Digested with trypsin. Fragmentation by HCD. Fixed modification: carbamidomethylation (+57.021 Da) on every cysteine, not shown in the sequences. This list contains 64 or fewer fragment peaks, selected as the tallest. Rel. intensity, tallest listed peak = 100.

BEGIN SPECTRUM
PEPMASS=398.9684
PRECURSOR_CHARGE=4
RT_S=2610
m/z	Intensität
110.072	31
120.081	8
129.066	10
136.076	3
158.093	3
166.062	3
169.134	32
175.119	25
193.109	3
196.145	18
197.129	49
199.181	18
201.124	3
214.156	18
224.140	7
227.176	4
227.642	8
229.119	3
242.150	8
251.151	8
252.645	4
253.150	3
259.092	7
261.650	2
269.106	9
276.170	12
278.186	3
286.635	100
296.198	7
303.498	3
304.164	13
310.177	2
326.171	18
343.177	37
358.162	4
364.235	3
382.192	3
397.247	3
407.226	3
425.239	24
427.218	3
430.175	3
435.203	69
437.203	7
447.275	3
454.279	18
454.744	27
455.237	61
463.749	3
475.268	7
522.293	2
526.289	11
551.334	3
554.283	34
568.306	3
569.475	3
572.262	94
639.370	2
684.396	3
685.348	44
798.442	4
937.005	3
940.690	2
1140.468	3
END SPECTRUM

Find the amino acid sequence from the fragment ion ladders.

The precursor's neutral mass is 1591.844 Da, given m/z 398.9684 and charge 4+.

y series, reading in from the C-terminus, initial value water plus a proton (19.018):
y1 175.119: +156.101 = R
y2 304.164: +129.045 = E
y3 435.203: +131.039 = M
y4 572.262: +137.059 = H
y5 685.348: +113.086 = L/I
Difference between MH+ and the last y ion: 907.50 = a gap that this step does not resolve

b ions: N-terminus first, starting mass one proton (1.007):
b2 197.129: +196.122 = a mass that would fit P + V
b3 296.198: +99.069 = V
b4 425.239: +129.041 = E
b5 554.283: +129.044 = E

The complement of y 685.348 lies 354.23 from b 554.283: a gap that this step does not resolve

These singly charged ions give only part of the sequence: {196.122}VEE{354.23}LHMER. I and L are not distinguished.

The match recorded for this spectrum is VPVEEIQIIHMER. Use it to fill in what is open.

- VP: calculated 196.121, observed 196.122
- IQI: calculated 354.227, observed 354.23
Whole peptide: calculated 1591.839 Da, measured 1591.844.

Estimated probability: 99%
Peak labels:
110.072: H immonium
158.093: y1-NH3
169.134: a2
175.119: y1
197.129: b2
199.181: internal II-CO
214.156: internal IQ-CO
227.176: internal II
229.119: y5+++
242.150: internal IQ
251.151: internal IH
259.092: internal EE
269.106: internal HM
278.186: b3-H2O
286.635: y4++
296.198: b3
304.164: y2
326.171: internal PVE
343.177: y5++
358.162: internal VEE
364.235: internal IIH
382.192: internal IHM
397.247: a4
407.226: b4-H2O
425.239: b4
435.203: y3
454.744: y7-H2O++
455.237: y7-NH3++
463.749: y7++
526.289: a5
554.283: b5
572.262: y4
685.348: y5